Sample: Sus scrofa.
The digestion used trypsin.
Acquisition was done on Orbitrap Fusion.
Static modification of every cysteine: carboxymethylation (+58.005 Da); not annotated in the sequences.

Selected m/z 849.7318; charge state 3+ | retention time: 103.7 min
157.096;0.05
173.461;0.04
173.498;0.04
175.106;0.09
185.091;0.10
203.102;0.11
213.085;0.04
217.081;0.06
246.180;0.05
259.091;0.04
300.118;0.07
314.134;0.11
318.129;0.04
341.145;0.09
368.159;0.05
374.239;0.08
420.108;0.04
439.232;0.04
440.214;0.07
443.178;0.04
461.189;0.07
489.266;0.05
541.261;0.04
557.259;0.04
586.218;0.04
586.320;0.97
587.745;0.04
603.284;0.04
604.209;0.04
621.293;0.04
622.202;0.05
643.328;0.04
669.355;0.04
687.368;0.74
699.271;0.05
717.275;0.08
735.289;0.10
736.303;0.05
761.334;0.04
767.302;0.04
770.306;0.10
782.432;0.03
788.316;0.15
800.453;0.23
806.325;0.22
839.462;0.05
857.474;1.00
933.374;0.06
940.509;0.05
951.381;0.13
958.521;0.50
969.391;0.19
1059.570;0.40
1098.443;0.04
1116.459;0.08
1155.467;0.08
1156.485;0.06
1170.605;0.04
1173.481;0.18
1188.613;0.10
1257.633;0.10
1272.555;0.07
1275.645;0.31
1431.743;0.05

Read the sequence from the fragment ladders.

At charge 3+, a precursor m/z of 849.7318 gives a neutral mass of 2546.174 Da.

We read the y series from the C-terminus, starting from water plus a proton (19.018):
y2 246.180: +227.162 = a mass that would fit K + V
y3 374.239: +128.059 = Q
y4 489.266: +115.027 = D
y5 586.320: +97.054 = P
y6 687.368: +101.048 = T
y7 800.453: +113.085 = L/I
y8 857.474: +57.021 = G
y9 958.521: +101.047 = T
y10 1059.570: +101.049 = T
y11 1188.613: +129.043 = E
y12 1275.645: +87.032 = S
y ion 1431.743: +156.098 = a mass that would fit R, or G + V
Subtract the last y ion from the whole peptide (MH+): 1115.44 = a gap, not read here

b ions in order from the N-terminus, measured from a proton (1.007):
b2 203.102: +202.095 = a mass that would fit A + M, or T + T
b4 461.189: +258.087 = a mass that would fit C(+58.01) + P, or E + E
b5 622.202: +161.013 = C(+58.01)
b6 735.289: +113.087 = L/I
b7 806.325: +71.036 = A
b8 969.391: +163.066 = Y
b9 1116.459: +147.068 = F
b10 1173.481: +57.022 = G
b11 1272.555: +99.074 = V

So far the sequence reads {202.095}{258.087}CLAYFGVSETTGLTPDQ{227.162}, with masses in place of the unread parts. L is written for L/I.

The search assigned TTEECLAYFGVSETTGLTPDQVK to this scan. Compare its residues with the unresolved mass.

202.095 = TT (calculated 202.095)
258.087 = EE (calculated 258.085)
227.162 = VK (calculated 227.163)
Calculated mass 2546.173 Da; observed 2546.174 Da.

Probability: 99%
Fragment ions: 157.096 = int GV, 175.106 = a_2, 185.091 = b_2-18, 203.102 = b_2, 213.085 = int PD, 217.081 = int SE, 246.180 = y_2, 259.091 = int EE, 300.118 = int SET-18, 314.134 = b_3-18, 318.129 = int SET, 341.145 = int PDQ, 368.159 = int YFG, 374.239 = y_3, 420.108 = int EEC, 440.214 = int PDQV, 443.178 = b_4-18, 461.189 = b_4, 489.266 = y_4, 586.320 = y_5, 622.202 = b_5, 669.355 = y_6-18, 687.368 = y_6, 717.275 = b_6-18, 735.289 = b_6, 788.316 = b_7-18, 800.453 = y_7, 806.325 = b_7, 839.462 = y_8-18, 857.474 = y_8, 940.509 = y_9-18, 951.381 = b_8-18, 958.521 = y_9, 969.391 = b_8, 1059.570 = y_10, 1098.443 = b_9-18, 1116.459 = b_9, 1155.467 = b_10-18, 1170.605 = y_11-18, 1173.481 = b_10, 1188.613 = y_11, 1257.633 = y_12-18, 1272.555 = b_11, 1275.645 = y_12, 1431.743 = y_14